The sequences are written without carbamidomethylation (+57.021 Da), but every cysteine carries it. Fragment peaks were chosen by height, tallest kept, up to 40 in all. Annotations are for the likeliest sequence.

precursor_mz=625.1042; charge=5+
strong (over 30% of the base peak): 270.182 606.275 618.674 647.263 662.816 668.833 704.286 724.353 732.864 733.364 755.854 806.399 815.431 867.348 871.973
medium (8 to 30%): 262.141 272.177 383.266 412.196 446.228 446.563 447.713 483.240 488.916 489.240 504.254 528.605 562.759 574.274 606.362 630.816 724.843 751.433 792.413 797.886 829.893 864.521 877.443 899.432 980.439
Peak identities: y10++ 606.275, b13++ 806.399, y11++ 662.816, b12++ M+1 733.364, b12++ 732.864, b11++ 668.833, y12++ 755.854, b12-NH3++ 724.353, y10-CH4SO++ 574.274, b13-NH3++ 797.886, y11-CH4SO++ 630.816, b12+++ 488.916, b14++ 899.432, b11+++ M+1 446.563, y9++ 562.759, b11+++ 446.228, y2+ 262.141
Peptide call: KVSQREQVHEDQFWLSFEGRPM(ox)EDK 0.90
Modifications: oxidation on M22 | Precursor mass error: +3.9 ppm | Bond coverage: 7 of 24 | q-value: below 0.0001

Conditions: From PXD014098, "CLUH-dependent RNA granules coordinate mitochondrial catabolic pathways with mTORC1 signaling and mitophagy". The sample was taken from Mus musculus. Experimental condition: material: primary hepatocytes; genotype: liver-specific Cluh knockout. Proteolysis was carried out with trypsin. Peptides were fragmented with HCD and the spectra were recorded on Q Exactive.